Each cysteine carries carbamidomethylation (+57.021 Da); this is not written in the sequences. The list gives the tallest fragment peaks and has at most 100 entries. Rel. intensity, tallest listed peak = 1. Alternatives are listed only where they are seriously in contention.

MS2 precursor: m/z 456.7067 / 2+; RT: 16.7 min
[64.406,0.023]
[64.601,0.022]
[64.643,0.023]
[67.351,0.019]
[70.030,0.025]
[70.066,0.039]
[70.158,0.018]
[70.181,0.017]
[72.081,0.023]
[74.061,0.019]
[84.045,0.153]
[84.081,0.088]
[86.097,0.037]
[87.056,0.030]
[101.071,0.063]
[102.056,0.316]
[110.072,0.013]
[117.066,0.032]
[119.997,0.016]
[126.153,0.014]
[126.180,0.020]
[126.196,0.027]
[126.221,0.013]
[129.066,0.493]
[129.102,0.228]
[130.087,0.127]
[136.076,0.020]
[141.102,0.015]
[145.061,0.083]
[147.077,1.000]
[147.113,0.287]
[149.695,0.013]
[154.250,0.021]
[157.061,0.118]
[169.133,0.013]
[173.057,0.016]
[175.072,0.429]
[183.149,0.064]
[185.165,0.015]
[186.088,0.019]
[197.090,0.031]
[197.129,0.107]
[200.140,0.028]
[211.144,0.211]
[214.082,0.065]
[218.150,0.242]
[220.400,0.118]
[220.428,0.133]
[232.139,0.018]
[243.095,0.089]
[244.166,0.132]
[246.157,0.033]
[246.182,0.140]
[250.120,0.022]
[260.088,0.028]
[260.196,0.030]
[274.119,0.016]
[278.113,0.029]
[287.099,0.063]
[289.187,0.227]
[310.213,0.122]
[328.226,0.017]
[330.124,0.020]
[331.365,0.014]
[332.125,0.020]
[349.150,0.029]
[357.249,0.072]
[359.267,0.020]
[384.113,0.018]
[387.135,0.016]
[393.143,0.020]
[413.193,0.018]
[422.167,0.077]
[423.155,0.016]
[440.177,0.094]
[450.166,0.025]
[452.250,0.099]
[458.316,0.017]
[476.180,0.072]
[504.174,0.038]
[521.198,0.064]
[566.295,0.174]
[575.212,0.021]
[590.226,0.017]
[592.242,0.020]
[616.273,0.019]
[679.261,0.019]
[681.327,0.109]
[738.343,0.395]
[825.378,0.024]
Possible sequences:
1. SSGDNYAAK, probability 99%
Molecular formula: C37H57N11O16; Calculated monoisotopic mass: 911.3985 Da; Mass error: +0.4 ppm; Share of listed intensity explained: 54%; Organism: Drosophila melanogaster; Residues whose order the peaks leave open: none
Fragment annotation: 84.081: Imm-K-NH3, 87.056: Imm-N, 117.066: SG-CO internal, 129.102: y1-H2O, 130.087: y1-NH3, 136.076: Imm-Y, 145.061: SG internal, 147.077: a2, 147.113: y1, 157.061: b2-H2O, 173.057: GD internal, 175.072: b2, 200.140: y2-H2O, 214.082: b3-H2O, 218.150: y2, 250.120: NY-CO internal, 260.088: SGD internal, 278.113: NY internal, 287.099: GDN internal, 289.187: y3, 349.150: NYA internal, 393.143: DNY internal, 413.193: y8^2, 452.250: y4, 566.295: y5, 681.327: y6, 738.343: y7, 825.378: y8

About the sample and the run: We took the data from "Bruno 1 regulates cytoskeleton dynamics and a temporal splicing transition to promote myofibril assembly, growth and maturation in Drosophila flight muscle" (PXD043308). The biological source of the sample is Drosophila melanogaster. Sample conditions: material: flight muscle. Digestion protease: trypsin. Run on Q Exactive HF, fragmented with HCD.